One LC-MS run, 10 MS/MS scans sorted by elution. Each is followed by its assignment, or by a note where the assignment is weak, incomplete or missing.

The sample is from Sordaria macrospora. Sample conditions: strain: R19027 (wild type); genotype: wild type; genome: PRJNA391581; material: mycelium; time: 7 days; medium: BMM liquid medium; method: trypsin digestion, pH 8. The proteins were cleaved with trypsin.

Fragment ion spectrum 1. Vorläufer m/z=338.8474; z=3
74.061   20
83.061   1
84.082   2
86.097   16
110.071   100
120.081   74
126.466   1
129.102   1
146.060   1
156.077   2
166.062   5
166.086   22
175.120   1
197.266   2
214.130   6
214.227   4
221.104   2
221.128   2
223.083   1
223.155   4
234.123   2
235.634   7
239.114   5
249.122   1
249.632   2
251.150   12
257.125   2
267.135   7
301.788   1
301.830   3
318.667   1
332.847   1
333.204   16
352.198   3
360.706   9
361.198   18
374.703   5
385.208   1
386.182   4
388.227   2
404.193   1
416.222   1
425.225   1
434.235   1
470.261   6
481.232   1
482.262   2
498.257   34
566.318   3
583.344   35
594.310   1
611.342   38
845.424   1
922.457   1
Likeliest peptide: RGFHIHTF, 99%
Modified residues: none; Chemical formula: C48H67N15O10; Backbone bonds with an ion: 6 of 7; Organism: Sordaria macrospora; Precursor neutral mass: 1013.520 Da; Specificity: one end was not made by the enzyme; Residues the ladder does not order: R1-G2
Annotation:
110.071 → immonium H
120.081 → immonium F
611.342 → b5
583.344 → a5
498.257 → b4
166.086 → y1
74.061 → immonium T
361.198 → b3
86.097 → immonium L/I
333.204 → a3
251.150 → int. HI
267.135 → y2
470.261 → a4
214.130 → b2
374.703 → b6++
239.114 → int. HT
386.182 → y3-H2O
223.155 → int. HI-CO
352.198 → int. IHT
249.632 → b4++
221.104 → int. HT-H2O
425.225 → b7++
416.222 → b7-H2O++
249.122 → y2-H2O
332.847 → parent-H2O+++
404.193 → y3
481.232 → b4-NH3
594.310 → b5-NH3
318.667 → y5-H2O++

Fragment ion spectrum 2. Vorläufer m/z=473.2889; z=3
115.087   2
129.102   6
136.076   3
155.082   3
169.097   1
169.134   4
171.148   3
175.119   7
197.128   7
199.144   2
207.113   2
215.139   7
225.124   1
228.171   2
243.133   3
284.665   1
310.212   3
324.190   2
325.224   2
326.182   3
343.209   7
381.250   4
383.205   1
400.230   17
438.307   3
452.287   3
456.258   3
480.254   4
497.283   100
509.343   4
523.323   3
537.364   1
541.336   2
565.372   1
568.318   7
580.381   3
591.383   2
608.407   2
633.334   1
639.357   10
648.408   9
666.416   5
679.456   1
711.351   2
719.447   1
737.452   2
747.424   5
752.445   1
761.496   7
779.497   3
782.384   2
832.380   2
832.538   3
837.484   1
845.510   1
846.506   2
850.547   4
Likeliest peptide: EIVKPVIAAPGPAR, 99%
Modified residues: none; Chemical formula: C65H112N18O17; Backbone bonds with an ion: 8 of 13; Organism: Sordaria macrospora; Precursor neutral mass: 1416.845 Da; Specificity: one end was not made by the enzyme; Residues the ladder does not order: E1-I2, V3-V6, P12-A13
Annotation:
497.283 → y5
400.230 → y4
639.357 → y7
648.408 → b6-H2O
343.209 → y3
175.119 → y1
197.128 → int. PV
568.318 → y6
215.139 → a2
761.496 → b7-H2O
666.416 → b6
381.250 → b7-H2O++
480.254 → y5-NH3
850.547 → b8
169.134 → int. PV-CO
779.497 → b7
832.538 → b8-H2O
155.082 → int. PG
452.287 → b4-H2O
438.307 → int. IVKP
243.133 → b2
326.182 → y3-NH3
310.212 → int. PVI
324.190 → b3-H2O
228.171 → int. VK
325.224 → int. VKP
225.124 → b2-H2O
383.205 → y4-NH3
284.665 → y6++
169.097 → int. AP
752.445 → y8

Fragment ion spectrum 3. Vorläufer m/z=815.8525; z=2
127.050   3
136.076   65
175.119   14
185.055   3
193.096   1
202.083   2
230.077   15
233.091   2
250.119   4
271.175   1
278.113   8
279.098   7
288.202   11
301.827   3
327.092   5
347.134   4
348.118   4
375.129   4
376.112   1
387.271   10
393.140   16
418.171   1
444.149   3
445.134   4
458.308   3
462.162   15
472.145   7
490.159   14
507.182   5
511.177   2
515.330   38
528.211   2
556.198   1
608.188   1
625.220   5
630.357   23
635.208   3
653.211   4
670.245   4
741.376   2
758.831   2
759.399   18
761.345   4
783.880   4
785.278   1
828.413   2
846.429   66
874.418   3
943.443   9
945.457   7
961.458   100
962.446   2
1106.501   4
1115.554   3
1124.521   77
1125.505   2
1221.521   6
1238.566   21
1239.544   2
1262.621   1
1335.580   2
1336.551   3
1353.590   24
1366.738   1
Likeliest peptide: GGYN[+0.9840]NYDSEDGAVLR, 99%
Modified residues: deamidation on N4; Chemical formula: C68H99N19O28; Backbone bonds with an ion: 13 of 14; Organism: Sordaria macrospora; Precursor neutral mass: 1629.690 Da; Residues the ladder does not order: none
Annotation:
961.458 → y9
1124.521 → y10
846.429 → y8
136.076 → immonium Y
515.330 → y5
1353.590 → y12
630.357 → y6
1238.566 → y11
759.399 → y7
393.140 → b4
230.077 → int. N[+0.9840]N
490.159 → b5-NH3
175.119 → y1
288.202 → y2
387.271 → y3
943.443 → y9-H2O
278.113 → b3
279.098 → int. YN[+0.9840]
507.182 → b5
250.119 → a3
1106.501 → y10-H2O
375.129 → b4-H2O
670.245 → b6
458.308 → y4
828.413 → y8-H2O
202.083 → int. N[+0.9840]N-CO
758.831 → y13++
1335.580 → y12-H2O
376.112 → b4-NH3
785.278 → b7
271.175 → y2-NH3

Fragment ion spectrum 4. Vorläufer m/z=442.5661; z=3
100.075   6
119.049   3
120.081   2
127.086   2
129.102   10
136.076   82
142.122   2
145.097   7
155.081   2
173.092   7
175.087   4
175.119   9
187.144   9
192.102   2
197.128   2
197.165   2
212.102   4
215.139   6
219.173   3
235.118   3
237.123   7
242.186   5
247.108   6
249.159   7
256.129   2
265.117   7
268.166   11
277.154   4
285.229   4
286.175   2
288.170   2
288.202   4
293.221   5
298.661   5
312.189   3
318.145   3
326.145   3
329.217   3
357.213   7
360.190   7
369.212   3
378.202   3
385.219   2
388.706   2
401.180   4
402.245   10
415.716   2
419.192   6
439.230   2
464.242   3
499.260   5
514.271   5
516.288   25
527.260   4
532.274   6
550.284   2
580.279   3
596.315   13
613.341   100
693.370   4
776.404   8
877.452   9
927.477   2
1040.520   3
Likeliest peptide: ATIYTYPNNIR, 99%
Modified residues: none; Chemical formula: C60H92N16O18; Backbone bonds with an ion: 9 of 10; Organism: Sordaria macrospora; Precursor neutral mass: 1324.676 Da; Specificity: one end was not made by the enzyme; Residues the ladder does not order: A1-T2
Annotation:
613.341 → y5
136.076 → immonium Y
516.288 → y4
596.315 → y5-NH3
268.166 → b3-H2O
402.245 → y3
187.144 → int. TI-CO
877.452 → y7
175.119 → y1
776.404 → y6
145.097 → a2
173.092 → b2
249.159 → int. IY-CO
360.190 → int. TIY-H2O
237.123 → int. YT-CO
265.117 → int. YT
247.108 → int. YT-H2O
532.274 → b5-H2O
215.139 → int. TI
499.260 → y4-NH3
298.661 → y5-NH3++
212.102 → int. PN
288.202 → y2
277.154 → int. IY
378.202 → int. TIY
326.145 → int. PNN
1040.520 → y8
550.284 → b5
155.081 → b2-H2O
385.219 → y3-NH3
286.175 → b3
197.128 → int. TI-H2O
388.706 → y6++
439.230 → y7++

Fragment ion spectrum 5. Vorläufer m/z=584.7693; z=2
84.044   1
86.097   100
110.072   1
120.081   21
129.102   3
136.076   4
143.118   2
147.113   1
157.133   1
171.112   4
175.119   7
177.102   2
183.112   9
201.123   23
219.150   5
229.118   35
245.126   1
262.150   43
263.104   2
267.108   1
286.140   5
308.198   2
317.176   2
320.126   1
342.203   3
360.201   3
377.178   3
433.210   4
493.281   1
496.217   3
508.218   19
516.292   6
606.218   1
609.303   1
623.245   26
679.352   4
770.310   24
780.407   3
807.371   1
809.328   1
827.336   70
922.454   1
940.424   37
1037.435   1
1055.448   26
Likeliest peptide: IDLGFDMDSR, 99%
Modified residues: none; Chemical formula: C49H77N13O18S; Backbone bonds with an ion: 9 of 9; Organism: Sordaria macrospora; Precursor neutral mass: 1167.524 Da; Specificity: one end was not made by the enzyme; Residues the ladder does not order: none
Annotation:
86.097 → immonium L/I
827.336 → y7
262.150 → y2
940.424 → y8
229.118 → b2
623.245 → y5
1055.448 → y9
770.310 → y6
201.123 → a2
120.081 → immonium F
508.218 → y4
175.119 → y1
286.140 → int. DLG
171.112 → int. LG
433.210 → int. DLGF
377.178 → y3
342.203 → b3
263.104 → int. FD
143.118 → int. LG-CO
1037.435 → y9-H2O
809.328 → y7-H2O
606.218 → y5-NH3
320.126 → int. GFD
245.126 → y2-NH3

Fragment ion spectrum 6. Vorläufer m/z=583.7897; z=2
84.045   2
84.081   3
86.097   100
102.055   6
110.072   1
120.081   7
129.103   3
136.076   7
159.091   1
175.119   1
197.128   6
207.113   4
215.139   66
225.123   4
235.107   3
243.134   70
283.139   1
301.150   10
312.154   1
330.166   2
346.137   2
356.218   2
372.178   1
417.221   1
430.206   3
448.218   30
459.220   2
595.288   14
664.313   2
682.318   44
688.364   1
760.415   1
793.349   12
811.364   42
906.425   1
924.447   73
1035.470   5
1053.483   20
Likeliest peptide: IEIESFFD[-18.0106]GK, 90%
Modified residues: dehydration on D8; Chemical formula: C55H79N11O17; Backbone bonds with an ion: 7 of 9; Organism: Sordaria macrospora; Precursor neutral mass: 1165.565 Da; Residues the ladder does not order: D8-K10
Annotation:
86.097 → immonium L/I
924.447 → y8
243.134 → b2
215.139 → a2
682.318 → y6
811.364 → y7
448.218 → y4
1053.483 → y9
595.288 → y5
793.349 → y7-H2O
301.150 → y3
120.081 → immonium F
102.055 → immonium E
1035.470 → y9-H2O
207.113 → int. SF-CO
225.123 → b2-H2O
430.206 → y4-H2O
129.103 → y1-H2O
235.107 → int. SF
84.081 → immonium K-NH3
84.045 → immonium E-H2O
356.218 → b3
330.166 → int. IES
664.313 → y6-H2O
283.139 → y3-H2O
372.178 → int. EIE
906.425 → y8-H2O
312.154 → int. IES-H2O

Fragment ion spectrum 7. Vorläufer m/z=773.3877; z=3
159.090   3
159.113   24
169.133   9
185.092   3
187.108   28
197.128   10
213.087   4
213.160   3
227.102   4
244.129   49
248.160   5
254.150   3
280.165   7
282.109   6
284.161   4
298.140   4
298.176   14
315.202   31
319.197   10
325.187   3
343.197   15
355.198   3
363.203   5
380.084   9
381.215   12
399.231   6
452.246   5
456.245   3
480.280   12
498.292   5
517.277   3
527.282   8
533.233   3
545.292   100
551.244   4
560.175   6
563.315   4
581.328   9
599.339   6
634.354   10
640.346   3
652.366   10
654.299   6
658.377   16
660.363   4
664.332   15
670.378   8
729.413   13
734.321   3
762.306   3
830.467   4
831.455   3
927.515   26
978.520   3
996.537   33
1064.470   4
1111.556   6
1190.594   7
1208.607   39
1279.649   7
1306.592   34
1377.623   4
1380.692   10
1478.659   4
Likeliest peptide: SVGVPVTTVTAPDS[+79.9663]PTAIPEATK, 98%
Modified residues: phosphorylation on S14; Chemical formula: C98H165N24O38P; Backbone bonds with an ion: 12 of 22; Organism: Sordaria macrospora; Precursor neutral mass: 2317.141 Da; Residues the ladder does not order: S1-V2, P5-T10, P12-S14, P19-E20, T22-K23
Annotation:
545.292 → y5
244.129 → b3
1208.607 → y12-H3PO4
1306.592 → y12
996.537 → y10-H3PO4
315.202 → a4
187.108 → b2
927.515 → y9
159.113 → a2
658.377 → y6
343.197 → b4
298.176 → int. PVT
729.413 → y7
480.280 → int. PTAIP
1380.692 → y14-H3PO4
319.197 → y3
197.128 → int. VP
380.084 → int. PDS[+79.9663]
169.133 → int. VP-CO
527.282 → y5-H2O
280.165 → int. PVT-H2O
1279.649 → y13-H3PO4
1111.556 → y11-H3PO4
599.339 → int. PVTTVT
248.160 → y2
498.292 → int. PVTTV
298.140 → int. PEA
830.467 → y8
1377.623 → y13
227.102 → int. PE
213.087 → int. PD
185.092 → int. PD-CO
325.187 → b4-H2O
254.150 → int. GVP

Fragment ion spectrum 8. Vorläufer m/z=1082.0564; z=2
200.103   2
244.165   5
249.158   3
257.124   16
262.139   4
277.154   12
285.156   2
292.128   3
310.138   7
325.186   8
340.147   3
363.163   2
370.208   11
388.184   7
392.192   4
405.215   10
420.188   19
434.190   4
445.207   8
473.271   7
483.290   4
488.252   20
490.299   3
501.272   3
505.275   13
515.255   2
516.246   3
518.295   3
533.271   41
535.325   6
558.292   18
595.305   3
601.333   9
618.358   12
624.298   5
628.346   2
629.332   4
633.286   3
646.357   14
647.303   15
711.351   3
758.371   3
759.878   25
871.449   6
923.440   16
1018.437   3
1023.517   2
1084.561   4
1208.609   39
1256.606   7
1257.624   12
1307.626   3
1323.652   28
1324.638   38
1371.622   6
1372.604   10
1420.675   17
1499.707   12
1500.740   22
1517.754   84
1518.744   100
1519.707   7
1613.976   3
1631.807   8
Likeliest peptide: GAQYLLPPN[+0.9840]SVVYLGGVGDDK, 98%
Modified residues: deamidation on N9; Chemical formula: C98H151N23O32; Backbone bonds with an ion: 11 of 20; Organism: Sordaria macrospora; Precursor neutral mass: 2162.098 Da; Residues the ladder does not order: G1-Q3, S10-V12, Y13-L14, G15-V17, G18-D19, D20-K21
Annotation:
1518.744 → y15 13C
1517.754 → y15
533.271 → b5
1208.609 → y12
1323.652 → y13
1500.740 → y15-NH3
420.188 → b4
1420.675 → y14
257.124 → b3
923.440 → y9
647.303 → y7
646.357 → b6
505.275 → a5
277.154 → int. YL
618.358 → a6
405.215 → int. QYL
310.138 → int. PPN[+0.9840]
629.332 → b6-NH3
392.192 → a4
434.190 → y4
262.139 → y2
518.295 → int. QYLL
595.305 → int. PPN[+0.9840]SVV
249.158 → int. YL-CO
292.128 → int. QY
516.246 → b5-NH3
200.103 → int. AQ
628.346 → b6-H2O
515.255 → b5-H2O
363.163 → int. AQY

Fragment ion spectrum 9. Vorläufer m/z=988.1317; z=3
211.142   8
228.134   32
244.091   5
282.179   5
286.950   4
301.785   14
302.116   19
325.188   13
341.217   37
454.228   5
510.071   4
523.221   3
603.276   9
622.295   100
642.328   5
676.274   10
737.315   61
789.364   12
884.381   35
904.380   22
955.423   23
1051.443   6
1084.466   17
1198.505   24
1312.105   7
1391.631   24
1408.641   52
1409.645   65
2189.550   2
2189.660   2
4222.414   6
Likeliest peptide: NLLPGM[+15.9949]PNYLDFYPLNEAFN[+0.9840]GGGFER, 70%; alternatively NLLP[+15.9949]GMPNYLDFYPLNEAFN[+0.9840]GGGFER, 15%
Organism: Sordaria macrospora; Precursor neutral mass: 2961.373 Da
Annotation (best match):
622.295 → y6
1409.645 → y13 13C
737.315 → y7
1408.641 → y13
341.217 → b3
884.381 → y8
228.134 → b2
1391.631 → y13-NH3
1198.505 → y11
955.423 → y9
302.116 → int. PGM[+15.9949]
1084.466 → y10
325.188 → int. PLN
676.274 → int. PGM[+15.9949]PNY
603.276 → int. PNYLD
211.142 → int. LP
454.228 → int. PLNE
244.091 → int. NE
642.328 → b6

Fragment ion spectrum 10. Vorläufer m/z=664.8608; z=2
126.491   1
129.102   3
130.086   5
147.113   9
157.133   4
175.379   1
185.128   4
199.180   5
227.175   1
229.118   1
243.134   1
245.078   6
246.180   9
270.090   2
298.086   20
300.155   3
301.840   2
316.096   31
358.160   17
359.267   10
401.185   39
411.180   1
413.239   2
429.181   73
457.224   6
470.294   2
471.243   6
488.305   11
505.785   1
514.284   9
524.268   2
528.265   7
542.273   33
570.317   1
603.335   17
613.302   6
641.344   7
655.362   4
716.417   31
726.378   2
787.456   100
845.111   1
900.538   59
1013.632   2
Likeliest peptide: C[+39.9949]TALIAIDELVK, 70%; alternatively another sequence or form, 30%
Precursor neutral mass: 1327.707 Da
Annotation:
787.456 → y7
429.181 → b4
900.538 → y8
401.185 → a4
542.273 → b5
716.417 → y6
316.096 → b3
298.086 → b3-H2O
603.335 → y5
358.160 → int. IDE
488.305 → y4
359.267 → y3
246.180 → y2
147.113 → y1
245.078 → int. DE
471.243 → int. IDEL
613.302 → b6
199.180 → int. LI-CO
130.086 → y1-NH3
157.133 → int. AL-CO
185.128 → int. AL
129.102 → y1-H2O
300.155 → int. AID
470.294 → y4-H2O
413.239 → int. IAID
726.378 → b7
1013.632 → y9
243.134 → int. EL
227.175 → int. LI
229.118 → int. ID